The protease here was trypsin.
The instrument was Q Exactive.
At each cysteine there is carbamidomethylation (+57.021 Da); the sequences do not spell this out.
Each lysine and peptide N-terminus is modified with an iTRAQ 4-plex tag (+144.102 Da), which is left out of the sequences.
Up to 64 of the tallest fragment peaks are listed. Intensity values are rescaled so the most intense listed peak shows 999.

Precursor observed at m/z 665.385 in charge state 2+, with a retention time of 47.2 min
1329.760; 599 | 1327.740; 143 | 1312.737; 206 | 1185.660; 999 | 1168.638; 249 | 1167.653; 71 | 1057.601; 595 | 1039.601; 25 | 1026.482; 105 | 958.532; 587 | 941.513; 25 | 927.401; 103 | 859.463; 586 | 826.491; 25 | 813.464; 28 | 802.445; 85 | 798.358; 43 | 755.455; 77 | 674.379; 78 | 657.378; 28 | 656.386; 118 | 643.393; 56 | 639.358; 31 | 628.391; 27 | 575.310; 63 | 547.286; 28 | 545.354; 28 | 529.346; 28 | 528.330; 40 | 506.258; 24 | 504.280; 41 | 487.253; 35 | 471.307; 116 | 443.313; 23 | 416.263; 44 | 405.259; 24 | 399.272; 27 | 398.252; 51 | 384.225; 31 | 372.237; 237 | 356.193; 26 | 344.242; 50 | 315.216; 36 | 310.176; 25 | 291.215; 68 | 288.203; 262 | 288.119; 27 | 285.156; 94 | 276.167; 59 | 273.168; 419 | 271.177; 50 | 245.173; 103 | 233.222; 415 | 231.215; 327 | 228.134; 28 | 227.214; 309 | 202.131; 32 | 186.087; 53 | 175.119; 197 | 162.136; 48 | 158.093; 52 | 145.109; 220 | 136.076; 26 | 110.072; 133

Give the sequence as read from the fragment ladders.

The precursor m/z of 665.385 at charge 2+ translates to a neutral mass of 1328.755 Da.

Starting from water plus a proton (19.018), the y series reads from the C-terminus:
y1 175.119: +156.101 = R
y2 288.203: +113.084 = L/I
y4 504.280: +216.077 = perhaps D + T, or E + S (order unknown)
y5 575.310: +71.030 = A
y6 674.379: +99.069 = V
y7 802.445: +128.066 = Q
y8 859.463: +57.018 = G
y9 958.532: +99.069 = V
y10 1057.601: +99.069 = V
The whole peptide (MH+) lies 272.16 above the last y ion, matching Q with the terminal +144.10

Series: b; read from: N-terminus; start: a proton (1.007):
b1 273.168: +272.161 = Q with the terminal +144.10
b2 372.237: +99.069 = V
b3 471.307: +99.070 = V
b4 528.330: +57.023 = G
b5 656.386: +128.056 = Q
b6 755.455: +99.069 = V
b7 826.491: +71.036 = A

Result: QVVGQVA[216.077]LR, incomplete where a mass is shown. Any L could be I.

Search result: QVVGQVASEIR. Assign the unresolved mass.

- SE: calculated 216.075, observed 216.077
The whole peptide comes to 1328.753 Da, against 1328.755 measured.

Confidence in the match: 0.99
Explained peaks:
| m/z | ion |
|---|---|
| 145.11 | cleaved tag |
| 158.09 | y1-NH3 |
| 175.12 | y1 |
| 186.09 | int(GQ) |
| 228.13 | int(QV) |
| 245.17 | a1 |
| 271.18 | y2-NH3 |
| 273.17 | b1 |
| 285.16 | int(VGQ) |
| 288.12 | int(ASE) |
| 288.20 | y2 |
| 344.24 | a2 |
| 356.19 | int(GQVA) |
| 372.24 | b2 |
| 384.23 | int(VVGQ) |
| 443.31 | a3 |
| 471.31 | b3 |
| 487.25 | y4-NH3 |
| 504.28 | y4 |
| 528.33 | b4 |
| 575.31 | y5 |
| 628.39 | a5 |
| 639.36 | b5-NH3 |
| 656.39 | b5 |
| 674.38 | y6 |
| 755.46 | b6 |
| 802.45 | y7 |
| 826.49 | b7 |
| 859.46 | y8 |
| 941.51 | y9-NH3 |
| 958.53 | y9 |
| 1057.60 | y10 |
| 1329.76 | parent |
Likely also present: GITINTSHVEYETETR, charge 3, m/z 665.34; its peaks: y2 276.17, b2 315.22, b3 416.26, y4 506.26, b4 529.35, b5 643.39, y7 927.40, y8 1026.48